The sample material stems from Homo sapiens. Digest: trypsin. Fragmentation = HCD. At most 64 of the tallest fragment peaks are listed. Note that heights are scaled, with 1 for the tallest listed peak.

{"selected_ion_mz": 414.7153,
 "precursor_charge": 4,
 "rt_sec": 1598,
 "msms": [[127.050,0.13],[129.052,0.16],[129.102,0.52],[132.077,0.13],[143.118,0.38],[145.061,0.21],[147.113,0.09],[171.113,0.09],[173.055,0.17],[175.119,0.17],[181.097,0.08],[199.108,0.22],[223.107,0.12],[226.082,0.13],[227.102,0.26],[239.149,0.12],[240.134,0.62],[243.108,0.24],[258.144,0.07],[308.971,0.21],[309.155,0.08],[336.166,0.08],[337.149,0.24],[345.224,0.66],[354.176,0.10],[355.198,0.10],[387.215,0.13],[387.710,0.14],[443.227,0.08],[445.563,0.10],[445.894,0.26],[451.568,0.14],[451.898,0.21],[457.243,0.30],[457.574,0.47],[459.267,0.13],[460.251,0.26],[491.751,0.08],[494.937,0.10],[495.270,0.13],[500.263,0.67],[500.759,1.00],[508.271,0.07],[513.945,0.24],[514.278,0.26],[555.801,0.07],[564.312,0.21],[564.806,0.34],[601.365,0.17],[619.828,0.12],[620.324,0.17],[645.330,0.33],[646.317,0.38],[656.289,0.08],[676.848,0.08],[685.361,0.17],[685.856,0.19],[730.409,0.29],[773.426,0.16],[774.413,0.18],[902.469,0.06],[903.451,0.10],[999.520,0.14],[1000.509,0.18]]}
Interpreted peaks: 175.12 y1, 345.22 y3, 460.25 y4, 646.32 y6, 774.41 y7, 387.71 y7^2+, 903.45 y8, 1000.51 y9, 500.76 y9^2+, 564.81 y10^2+, 685.86 y12^2+, 457.57 y12^3+, 495.27 y13^3+, 514.28 y14^3+, 173.06 b2, 443.23 y4-NH3, 491.75 y9-H2O^2+, 555.80 y10-H2O^2+, 619.83 y11-H2O^2+, 620.32 y11-NH3^2+, 676.85 y12-H2O^2+, 145.06 a2, 258.14 a3, 143.12 int GL-CO, 171.11 int GL, 199.11 int PE-CO, 227.10 int PE, 243.11 int NQ, 355.20 int KPE, 656.29 int PEKGEN[Deamidated]
Putative peptide: DGLNQKPEKGEN[Deamidated]GIR
Posterior probability: 0.90
Bond coverage: 11 of 14 | From protein: Solute carrier family 15 member 1 (SLC15A1, P46059) | Residues: 475-489 | Precursor neutral mass: 1654.832 Da